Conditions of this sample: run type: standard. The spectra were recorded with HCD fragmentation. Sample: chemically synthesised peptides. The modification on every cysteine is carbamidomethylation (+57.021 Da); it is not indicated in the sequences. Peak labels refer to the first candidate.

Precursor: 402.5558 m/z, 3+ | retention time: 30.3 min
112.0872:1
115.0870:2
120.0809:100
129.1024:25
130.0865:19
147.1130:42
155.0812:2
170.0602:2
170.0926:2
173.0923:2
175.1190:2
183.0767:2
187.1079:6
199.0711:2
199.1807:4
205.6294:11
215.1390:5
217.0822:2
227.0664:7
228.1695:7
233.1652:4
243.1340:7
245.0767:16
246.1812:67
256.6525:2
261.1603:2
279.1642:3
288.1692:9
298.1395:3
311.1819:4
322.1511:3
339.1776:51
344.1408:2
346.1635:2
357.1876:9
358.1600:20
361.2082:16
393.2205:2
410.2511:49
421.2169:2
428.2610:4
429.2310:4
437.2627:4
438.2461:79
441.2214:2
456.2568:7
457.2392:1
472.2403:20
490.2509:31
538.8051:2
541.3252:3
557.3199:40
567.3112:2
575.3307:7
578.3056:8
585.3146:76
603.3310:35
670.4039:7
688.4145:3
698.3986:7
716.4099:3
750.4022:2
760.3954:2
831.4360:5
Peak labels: 147.1130 (y1 +K) | 246.1812 (y2 +V) | 361.2082 (y3 +D) | 490.2509 (y4 +E) | 750.4022 (y6 +FL) | 538.8051 (y9²⁺ +ARV) | 357.1876 (b3 +EAR) | 456.2568 (b4 +V) | 603.3310 (b5 +F) | 716.4099 (b6 +L) | 129.1024 (y1-H2O) | 130.0865 (y1-NH3) | 228.1695 (y2-H2O) | 472.2403 (y4-H2O) | 183.0767 (b2-H2O) | 339.1776 (b3-H2O) | 170.0926 (b3-H2O²⁺) | 438.2461 (b4-H2O) | 585.3146 (b5-H2O) | 698.3986 (b6-H2O) | 173.0923 (a2) | 428.2610 (a4) | 575.3307 (a5) | 688.4145 (a6) | 215.1390 (int(LE-CO)) | 217.0822 (int(ED-CO)) | 227.0664 (int(ED-H2O)) | 233.1652 (int(FL-CO)) | 243.1340 (int(LE)) | 245.0767 (int(ED)) | 261.1603 (int(FL)) | 358.1600 (int(LED)) | 112.0872 (immonium R-NH3) | 120.0809 (immonium F)
Interpretation: EARVFLEDVK
Confidence in the match: confident
Modified residues: none
Elemental formula: C54H88N14O17
Matched intensity: 78%
Cleavages seen: 8 of 9
Order taken from the database: A2-R3